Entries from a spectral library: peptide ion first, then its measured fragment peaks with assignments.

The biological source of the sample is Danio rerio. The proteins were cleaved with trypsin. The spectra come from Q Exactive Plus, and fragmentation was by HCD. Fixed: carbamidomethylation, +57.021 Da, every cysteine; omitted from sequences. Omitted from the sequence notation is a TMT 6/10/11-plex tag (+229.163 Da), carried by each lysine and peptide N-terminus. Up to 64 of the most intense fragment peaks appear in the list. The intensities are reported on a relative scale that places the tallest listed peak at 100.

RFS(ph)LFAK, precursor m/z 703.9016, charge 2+
102.055 3
110.071 6
115.086 2
120.081 3 [imm F]
136.075 3
159.091 2
167.081 2
173.149 2
175.118 4
183.149 2
226.118 1
230.170 20 [whole tag]
248.180 16
250.118 1
272.171 3
280.164 2
331.217 4
344.248 3
376.274 7 [y1]
386.270 4 [b1]
447.311 4 [y2]
473.330 1
529.316 1
533.337 1 [b2]
550.830 2
569.339 1
586.337 2
594.380 2 [y3]
602.362 5 [b3-H3PO4]
612.353 2
626.309 1
630.364 5
633.901 1
640.915 3
641.415 4
645.902 3
646.400 12
654.410 12
654.911 90 [precursor-H3PO4(2+)]
655.412 100 [precursor-H3PO4(2+)+i]
663.416 2
663.916 14
664.417 16
671.392 2
671.724 2
695.393 1 [precursor-NH3(2+)]
695.888 2 [precursor-NH3(2+)+i]
707.461 3 [y4]
711.379 1
715.440 2 [b4-H3PO4]
759.907 4
771.463 1
776.487 2 [y5-H3PO4]
803.423 4
897.484 1
923.551 3 [y6-H3PO4]
1134.672 1
1150.690 1
1151.691 5
1152.690 5
1153.695 5
1179.686 2
1180.688 3
1181.692 4
Est. probability: 0.99

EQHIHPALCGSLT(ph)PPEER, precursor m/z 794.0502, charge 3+
102.055 4 [imm E]
110.071 40 [imm H]
141.102 4 [internal PA-CO]
169.097 12 [internal PA]
175.118 12 [y1]
230.169 10 [whole tag]
235.118 4 [internal HP]
245.076 3
248.180 5
282.180 5 [internal PAL]
288.145 3
304.161 12 [y2]
312.667 8 [b3(2+)]
359.211 4 [b1]
369.208 4 [b4(2+)]
376.274 8
423.741 18
437.739 29 [b5(2+)]
442.210 3 [internal PALC]
472.306 4
473.329 3
486.265 8 [b6(2+)]
507.786 6
521.784 19 [b7(2+)]
529.850 3
530.255 3 [y4]
564.326 4
567.277 3
578.325 11 [b8(2+)]
596.332 5 [a3]
609.296 3 [y5-H2O]
610.282 3 [y5-NH3]
624.328 31 [b3]
627.307 100 [y5]
644.342 3
656.390 2
658.342 4 [b9(2+)]
686.851 3 [b10(2+)]
704.846 7 [y13-H3PO4(2+)]
709.416 6 [a4]
710.343 6 [y6-H3PO4]
721.362 7 [b11-H2O(2+)]
730.362 4 [b11(2+)]
737.411 42 [b4]
744.893 7
746.347 8
753.833 3 [y13(2+)]
761.054 3
761.386 25 [precursor-H3PO4(3+)]
764.370 4
767.389 7
773.367 2
782.384 9
786.910 3 [b12(2+)]
823.429 2 [y7-H3PO4]
828.427 28 [b13-H3PO4(2+)]
846.475 7 [a5]
874.470 31 [b5]
967.482 7 [y9-H3PO4]
1127.511 8 [y10-H3PO4]
1240.594 4 [y11-H3PO4]
1408.685 10 [y13-H3PO4]
1426.693 3
1506.660 3 [y13]
Est. probability: 0.98